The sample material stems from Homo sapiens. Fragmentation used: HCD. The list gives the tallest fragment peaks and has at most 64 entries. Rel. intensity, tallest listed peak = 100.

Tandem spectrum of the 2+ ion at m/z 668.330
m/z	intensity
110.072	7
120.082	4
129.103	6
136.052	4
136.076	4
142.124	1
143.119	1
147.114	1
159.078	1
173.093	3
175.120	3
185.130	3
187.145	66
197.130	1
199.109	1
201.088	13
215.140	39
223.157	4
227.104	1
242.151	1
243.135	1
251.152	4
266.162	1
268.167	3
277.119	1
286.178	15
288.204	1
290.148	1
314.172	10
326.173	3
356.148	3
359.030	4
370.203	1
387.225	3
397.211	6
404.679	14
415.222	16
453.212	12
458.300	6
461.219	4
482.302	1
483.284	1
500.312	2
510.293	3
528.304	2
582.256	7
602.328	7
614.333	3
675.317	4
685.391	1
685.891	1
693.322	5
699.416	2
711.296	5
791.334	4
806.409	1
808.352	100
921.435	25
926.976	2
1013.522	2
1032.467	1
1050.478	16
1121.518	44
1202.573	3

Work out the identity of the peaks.
* 290.148 = y2 +RD
* 453.212 = y3 +Y
* 582.256 = y4 +E
* 711.296 = y5 +E
* 808.352 = y6 +P
* 404.679 = y6^2
* 921.435 = y7 +L
* 461.219 = y7^2
* 1050.478 = y8 +E
* 1121.518 = y9 +A
* 215.140 = b2 +TL
* 286.178 = b3 +A
* 415.222 = b4 +E
* 528.304 = b5 +L
* 1032.467 = y8-H2O
* 197.130 = b2-H2O
* 268.167 = b3-H2O
* 397.211 = b4-H2O
* 510.293 = b5-H2O
* 187.145 = a2
* 387.225 = a4
* 500.312 = a5
* 173.093 = AE-CO internal
* 185.130 = LA internal
* 199.109 = PE-CO internal
* 201.088 = AE internal
* 227.104 = PE internal
* 243.135 = EL internal
* 314.172 = LAE internal
* 356.148 = PEE internal
* 675.317 = PEEYR internal
* 136.076 = imm(Y)

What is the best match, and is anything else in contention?
TLAELPEEYRD (confident, 99%)